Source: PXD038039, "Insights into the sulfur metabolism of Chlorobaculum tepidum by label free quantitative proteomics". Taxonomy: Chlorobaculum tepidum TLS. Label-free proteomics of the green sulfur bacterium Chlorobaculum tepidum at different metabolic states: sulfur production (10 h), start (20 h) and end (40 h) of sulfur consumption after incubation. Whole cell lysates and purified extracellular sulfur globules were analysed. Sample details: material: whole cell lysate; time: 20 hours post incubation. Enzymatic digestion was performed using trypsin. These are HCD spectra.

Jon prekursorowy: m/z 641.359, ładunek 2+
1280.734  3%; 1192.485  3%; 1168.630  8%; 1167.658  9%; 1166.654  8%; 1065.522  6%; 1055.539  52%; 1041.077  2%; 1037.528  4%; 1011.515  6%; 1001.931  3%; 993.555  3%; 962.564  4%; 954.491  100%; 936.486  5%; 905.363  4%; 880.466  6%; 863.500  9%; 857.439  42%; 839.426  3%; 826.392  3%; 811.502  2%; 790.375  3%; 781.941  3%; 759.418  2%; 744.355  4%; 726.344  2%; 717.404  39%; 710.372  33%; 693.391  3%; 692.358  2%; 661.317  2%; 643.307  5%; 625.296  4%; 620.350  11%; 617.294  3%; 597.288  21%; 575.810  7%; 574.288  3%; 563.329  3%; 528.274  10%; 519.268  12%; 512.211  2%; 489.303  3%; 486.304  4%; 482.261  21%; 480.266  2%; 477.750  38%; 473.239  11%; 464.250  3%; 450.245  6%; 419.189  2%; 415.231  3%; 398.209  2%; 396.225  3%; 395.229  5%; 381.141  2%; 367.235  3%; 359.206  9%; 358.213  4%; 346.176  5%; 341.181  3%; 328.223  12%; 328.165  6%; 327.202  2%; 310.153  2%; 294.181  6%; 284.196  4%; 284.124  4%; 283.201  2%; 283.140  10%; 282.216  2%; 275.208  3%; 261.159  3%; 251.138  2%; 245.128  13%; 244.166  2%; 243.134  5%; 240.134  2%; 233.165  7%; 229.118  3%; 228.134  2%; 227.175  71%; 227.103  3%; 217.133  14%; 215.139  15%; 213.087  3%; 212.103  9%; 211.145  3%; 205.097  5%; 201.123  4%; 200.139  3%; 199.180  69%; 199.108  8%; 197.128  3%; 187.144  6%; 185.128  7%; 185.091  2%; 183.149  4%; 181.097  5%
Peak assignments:
294.18 y2 +FK
395.23 y3 +T
482.26 y4 +S
597.29 y5 +D
710.37 y6 +I
857.44 y7 +F
954.49 y8 +P
477.75 y8++
1055.54 y9 +T
528.27 y9++
1168.63 y10 +L
227.18 b2 +IL
328.22 b3 +T
464.25 y4-H2O
692.36 y6-H2O
839.43 y7-H2O
936.49 y8-H2O
1037.53 y9-H2O
519.27 y9-H2O++
575.81 y10-H2O++
199.18 a2
181.10 internal TP-H2O
187.14 internal LT-CO
197.13 internal LT-H2O
199.11 internal TP
201.12 internal ID-CO
215.14 internal LT
217.13 internal PF-CO
229.12 internal ID
233.17 internal FI-CO
245.13 internal PF
261.16 internal FI
328.17 internal TPF-H2O
346.18 internal TPF
358.21 internal PFI
473.24 internal PFID
661.32 internal PFIDST
Top hit: ILTPFIDSTFK
Conf.: 99%
Could also be: -
PTMs: none | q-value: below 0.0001 | Protein's organism: Chlorobaculum tepidum